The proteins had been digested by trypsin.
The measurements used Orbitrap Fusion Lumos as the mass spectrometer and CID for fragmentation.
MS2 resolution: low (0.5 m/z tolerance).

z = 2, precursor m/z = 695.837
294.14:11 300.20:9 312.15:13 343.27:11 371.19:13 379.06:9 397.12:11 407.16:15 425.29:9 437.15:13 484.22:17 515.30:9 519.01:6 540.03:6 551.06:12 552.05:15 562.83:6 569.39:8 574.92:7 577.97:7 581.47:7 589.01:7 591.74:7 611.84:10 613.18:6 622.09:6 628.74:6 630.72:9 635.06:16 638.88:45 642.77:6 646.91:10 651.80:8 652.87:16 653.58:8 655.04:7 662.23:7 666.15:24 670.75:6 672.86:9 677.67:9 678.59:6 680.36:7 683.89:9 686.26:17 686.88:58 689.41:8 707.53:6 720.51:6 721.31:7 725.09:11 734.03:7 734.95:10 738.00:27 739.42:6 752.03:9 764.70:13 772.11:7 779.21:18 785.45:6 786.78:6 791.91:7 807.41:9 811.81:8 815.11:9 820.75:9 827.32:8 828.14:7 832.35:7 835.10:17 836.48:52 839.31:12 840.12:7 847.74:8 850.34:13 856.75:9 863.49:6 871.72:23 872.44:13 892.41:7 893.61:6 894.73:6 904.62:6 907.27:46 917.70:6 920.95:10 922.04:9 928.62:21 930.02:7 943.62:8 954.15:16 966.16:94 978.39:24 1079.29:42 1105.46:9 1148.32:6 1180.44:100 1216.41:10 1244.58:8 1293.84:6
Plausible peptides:
* PLTIC[Nethylmaleimide]VSDFDR (99%)
PTMs: N-ethylmaleimide on C5; Elemental formula: C61H95N15O20S; Monoisotopic mass: 1389.6599 Da; Share of listed intensity explained: 39%; Backbone bonds with an ion: 8 of 10
Labelled peaks:
  312.15 b3
  397.12 a4
  407.16 b4-H2O
  437.15 y3
  540.03 y8²⁺
  552.05 y4
  622.09 y5-NH3
  635.06 b5-H2O
  638.88 y5
  686.88 precursor-H2O²⁺
  734.03 b6-H2O
  738.00 y6
  752.03 b6
  839.31 b7
  840.12 b7 iso1
  954.15 b8
  966.16 y7
  1079.29 y8
  1180.44 y9
  1216.41 b10